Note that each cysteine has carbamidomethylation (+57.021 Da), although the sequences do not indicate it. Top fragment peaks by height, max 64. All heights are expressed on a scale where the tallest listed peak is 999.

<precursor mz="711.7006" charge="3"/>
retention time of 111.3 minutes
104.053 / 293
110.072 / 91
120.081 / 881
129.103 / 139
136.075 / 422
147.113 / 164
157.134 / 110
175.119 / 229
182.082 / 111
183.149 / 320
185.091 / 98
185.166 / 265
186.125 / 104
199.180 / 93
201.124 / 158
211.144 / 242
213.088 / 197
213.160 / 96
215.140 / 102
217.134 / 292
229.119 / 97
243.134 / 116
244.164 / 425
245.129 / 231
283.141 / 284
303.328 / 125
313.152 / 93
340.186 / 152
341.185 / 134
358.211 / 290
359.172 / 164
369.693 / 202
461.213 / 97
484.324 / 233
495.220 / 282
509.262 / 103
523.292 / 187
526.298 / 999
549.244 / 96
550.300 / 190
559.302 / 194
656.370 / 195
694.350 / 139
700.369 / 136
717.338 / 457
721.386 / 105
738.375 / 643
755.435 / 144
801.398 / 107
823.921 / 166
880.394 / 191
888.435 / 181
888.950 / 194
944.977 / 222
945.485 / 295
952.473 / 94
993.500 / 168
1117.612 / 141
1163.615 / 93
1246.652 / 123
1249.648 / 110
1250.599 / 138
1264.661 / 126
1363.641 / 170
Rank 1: FPLEIRPFYTMPDPANPK
Conf.: 99%
Modified residues: none; Calculated mass: 2132.0765 Da; Error: +1.6 ppm; Backbone bonds with an ion: 11 of 17; Residues whose order the peaks leave open: I5-Y9, P12-D13, P14-A15
Marked peaks:
104.053,immonium M
120.081,immonium F
129.103,y_1-18
136.075,immonium Y
147.113,y_1
183.149,internal PL-28
185.091,internal PD-28
211.144,internal PL
213.088,internal PD
215.140,internal LE-28
217.134,a_2
243.134,internal LE
244.164,y_2
245.129,b_2
283.141,internal PAN
340.186,internal PLE
341.185,y_3-17
358.211,b_3
369.693,y_7^2
495.220,internal PDPAN
509.262,y_5-17
526.298,y_5
738.375,y_7
823.921,y_14^2
888.435,b_15^2
944.977,y_16^2
945.485,y_16^2 13C
952.473,y_9-18
993.500,y_17^2
1163.615,b_9
1246.652,b_10-18
1264.661,b_10

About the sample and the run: The proteins underwent trypsin digestion. The technique used to fragment the peptides was HCD.